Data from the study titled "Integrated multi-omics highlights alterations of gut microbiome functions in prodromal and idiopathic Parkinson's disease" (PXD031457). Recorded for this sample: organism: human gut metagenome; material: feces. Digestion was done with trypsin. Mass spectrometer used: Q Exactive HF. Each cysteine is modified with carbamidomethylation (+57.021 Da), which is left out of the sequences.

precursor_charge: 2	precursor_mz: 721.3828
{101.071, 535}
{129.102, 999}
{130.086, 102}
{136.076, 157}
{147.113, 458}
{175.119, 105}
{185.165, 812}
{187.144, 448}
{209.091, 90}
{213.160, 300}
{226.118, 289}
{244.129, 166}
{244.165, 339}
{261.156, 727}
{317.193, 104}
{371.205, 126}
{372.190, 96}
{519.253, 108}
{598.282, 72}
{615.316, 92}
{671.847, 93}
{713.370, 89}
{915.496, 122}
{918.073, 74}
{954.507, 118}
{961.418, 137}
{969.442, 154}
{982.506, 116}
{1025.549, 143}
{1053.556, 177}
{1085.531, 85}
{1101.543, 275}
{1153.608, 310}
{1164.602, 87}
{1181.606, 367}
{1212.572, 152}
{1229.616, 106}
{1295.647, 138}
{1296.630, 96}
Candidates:
1. VLQGERPMAAQNK (99%)
Molecular formula: C60H104N20O19S | Error: +0.2 ppm | Explained intensity: 73% | Bond coverage: 8 of 12 | Termini: one end was not made by the enzyme
Peaks accounted for:
101.071,immonium Q
129.102,y1-H2O
130.086,y1-NH3
147.113,y1
185.165,a2
213.160,b2
244.129,y2-NH3
261.156,y2
371.205,y3-H2O
372.190,y3-NH3
615.316,y11++
671.847,y12++
915.496,y8
982.506,b9
1025.549,a10
1053.556,b10
1101.543,y10
1153.608,a11
1164.602,b11-NH3
1181.606,b11
1212.572,y11-NH3
1229.616,y11
1295.647,b12